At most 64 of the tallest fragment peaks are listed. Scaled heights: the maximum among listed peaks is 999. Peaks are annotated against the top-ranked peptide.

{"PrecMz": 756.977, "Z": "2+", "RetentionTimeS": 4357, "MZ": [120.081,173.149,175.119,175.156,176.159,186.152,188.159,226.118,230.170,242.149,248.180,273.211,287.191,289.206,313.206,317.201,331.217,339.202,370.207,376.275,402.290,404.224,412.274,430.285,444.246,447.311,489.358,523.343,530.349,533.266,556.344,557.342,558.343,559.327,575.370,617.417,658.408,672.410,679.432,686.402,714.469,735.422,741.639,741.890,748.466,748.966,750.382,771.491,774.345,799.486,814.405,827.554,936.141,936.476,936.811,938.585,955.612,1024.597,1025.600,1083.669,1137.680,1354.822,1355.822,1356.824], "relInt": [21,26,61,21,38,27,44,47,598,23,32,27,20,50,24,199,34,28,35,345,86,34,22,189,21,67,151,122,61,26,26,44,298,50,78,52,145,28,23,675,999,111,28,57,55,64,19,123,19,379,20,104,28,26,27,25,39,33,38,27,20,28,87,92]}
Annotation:
mz,ion
376.28,y1
489.36,y2
617.42,y3
714.47,y4
827.55,y5
955.61,y6
1083.67,y7
317.20,b1
430.29,b2
558.34,b3
686.40,b4
799.49,b5
1024.60,b7
1137.68,b8
938.59,y6-NH3
412.27,b2-H2O
289.21,a1
402.29,a2
530.35,a3
658.41,a4
771.49,a5
748.47,parent-NH3++
226.12,internal PQ
242.15,internal LQ
339.20,internal QIP
370.21,internal LQQ
230.17,tag ion
748.97,parent-NH3++ M+1
1025.60,b7 M+1
Likeliest peptide: (tmt)-SLQQIPQLK(tmt)
Probability: 0.99
PTMs: a TMT 6/10/11-plex tag on the N-terminus and a TMT 6/10/11-plex tag on K9; Bonds covered: 8 of 8; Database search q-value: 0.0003

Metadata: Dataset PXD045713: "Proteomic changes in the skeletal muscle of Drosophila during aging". The biological source of the sample is Drosophila melanogaster. The sample: run type: fraction series; strain: w1118; material: thorax (skeletal muscle), male; mixed conditions: age 1 week and 8 weeks; fraction: 4. Proteolytic enzyme: trypsin. Spectra from Orbitrap Fusion, fragmentation method HCD.